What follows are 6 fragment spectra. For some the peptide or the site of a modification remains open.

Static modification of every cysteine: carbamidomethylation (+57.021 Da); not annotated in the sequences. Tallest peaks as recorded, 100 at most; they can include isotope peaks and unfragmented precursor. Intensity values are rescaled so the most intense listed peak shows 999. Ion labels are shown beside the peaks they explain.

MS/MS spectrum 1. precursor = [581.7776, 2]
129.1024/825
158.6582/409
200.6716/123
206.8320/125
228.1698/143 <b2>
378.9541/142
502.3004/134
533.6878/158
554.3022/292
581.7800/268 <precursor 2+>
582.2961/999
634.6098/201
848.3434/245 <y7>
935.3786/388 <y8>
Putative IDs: {"VKSGWADDER": "weak, 60%", "something else": "weak, 40%"}

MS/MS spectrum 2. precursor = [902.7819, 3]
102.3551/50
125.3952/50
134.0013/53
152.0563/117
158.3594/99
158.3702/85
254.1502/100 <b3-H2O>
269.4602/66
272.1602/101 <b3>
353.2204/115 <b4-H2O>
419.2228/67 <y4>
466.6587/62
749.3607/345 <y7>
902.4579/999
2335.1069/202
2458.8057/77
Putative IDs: {"VATVSLPRSCAAAGTECLISGWGNTK": "weak, 60%", "something else": "weak, 40%"}

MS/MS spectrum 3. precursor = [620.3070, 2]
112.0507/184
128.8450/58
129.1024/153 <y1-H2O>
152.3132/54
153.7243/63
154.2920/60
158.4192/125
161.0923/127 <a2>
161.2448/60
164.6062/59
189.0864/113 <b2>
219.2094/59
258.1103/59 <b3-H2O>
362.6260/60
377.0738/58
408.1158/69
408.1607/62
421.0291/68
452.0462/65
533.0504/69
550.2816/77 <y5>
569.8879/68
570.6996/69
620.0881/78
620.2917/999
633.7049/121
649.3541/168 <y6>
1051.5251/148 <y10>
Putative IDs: {"STSDSIVSSQTK": "strong, 90%"}
Formula: C49H86N14O23 | Mass error: +0.3 ppm | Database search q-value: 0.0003

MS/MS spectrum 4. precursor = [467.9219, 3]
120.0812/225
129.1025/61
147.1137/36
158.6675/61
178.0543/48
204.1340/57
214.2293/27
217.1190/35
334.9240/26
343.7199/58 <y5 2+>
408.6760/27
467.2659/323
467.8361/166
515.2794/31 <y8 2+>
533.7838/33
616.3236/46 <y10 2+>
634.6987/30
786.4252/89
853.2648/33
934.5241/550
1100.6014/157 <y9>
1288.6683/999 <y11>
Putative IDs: {"IGMAIDDLRLER": "strong, 90%"}
Formula: C59H104N18O19S | Mass error: -0.5 ppm | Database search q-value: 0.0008

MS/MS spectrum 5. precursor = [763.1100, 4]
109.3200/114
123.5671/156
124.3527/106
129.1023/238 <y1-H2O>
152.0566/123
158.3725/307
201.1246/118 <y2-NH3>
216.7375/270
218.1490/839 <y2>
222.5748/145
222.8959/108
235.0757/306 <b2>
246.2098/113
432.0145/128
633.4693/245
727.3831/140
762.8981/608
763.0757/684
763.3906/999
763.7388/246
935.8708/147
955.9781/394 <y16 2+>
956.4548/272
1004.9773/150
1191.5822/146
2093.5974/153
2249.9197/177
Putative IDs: {"SM(+15.99)NTGYAGVQNPLFFKENTHM(+15.99)LFGDAK": "weak, 60%", "something else": "weak, 40%"}

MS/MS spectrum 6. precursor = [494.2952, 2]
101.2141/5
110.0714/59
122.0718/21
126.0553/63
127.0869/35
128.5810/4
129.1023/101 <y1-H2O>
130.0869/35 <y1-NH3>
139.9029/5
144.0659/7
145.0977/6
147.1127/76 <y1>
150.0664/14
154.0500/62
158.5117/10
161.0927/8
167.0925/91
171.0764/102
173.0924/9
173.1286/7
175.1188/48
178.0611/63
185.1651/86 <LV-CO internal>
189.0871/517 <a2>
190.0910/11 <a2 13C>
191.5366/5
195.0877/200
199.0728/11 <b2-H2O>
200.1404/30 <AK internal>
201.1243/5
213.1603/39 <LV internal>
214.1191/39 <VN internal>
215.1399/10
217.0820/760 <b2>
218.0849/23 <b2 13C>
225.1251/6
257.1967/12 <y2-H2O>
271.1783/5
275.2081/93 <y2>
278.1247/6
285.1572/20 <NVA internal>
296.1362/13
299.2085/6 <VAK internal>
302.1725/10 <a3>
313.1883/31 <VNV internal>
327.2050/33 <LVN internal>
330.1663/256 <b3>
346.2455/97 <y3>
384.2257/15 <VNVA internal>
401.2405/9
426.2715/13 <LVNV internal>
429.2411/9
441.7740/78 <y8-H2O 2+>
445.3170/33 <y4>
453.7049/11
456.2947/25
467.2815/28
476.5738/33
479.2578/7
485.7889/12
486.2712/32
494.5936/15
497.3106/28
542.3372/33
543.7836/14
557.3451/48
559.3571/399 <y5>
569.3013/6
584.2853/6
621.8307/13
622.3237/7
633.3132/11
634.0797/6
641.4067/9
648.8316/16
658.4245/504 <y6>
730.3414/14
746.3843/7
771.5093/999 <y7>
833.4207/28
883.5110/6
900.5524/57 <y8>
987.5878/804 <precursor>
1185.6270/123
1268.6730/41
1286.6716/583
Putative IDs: {"SELVNVAKK": "very strong, 99%"}
Formula: C43H78N12O14 | Mass error: -0.2 ppm | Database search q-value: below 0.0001

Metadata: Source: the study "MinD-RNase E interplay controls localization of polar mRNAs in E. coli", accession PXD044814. The biological material was derived from Escherichia coli. Digestion of the proteins employed trypsin. Acquisition instrument: Q Exactive Plus. Processing: isotope clusters collapsed and converted to charge 1; other peaks left as measured.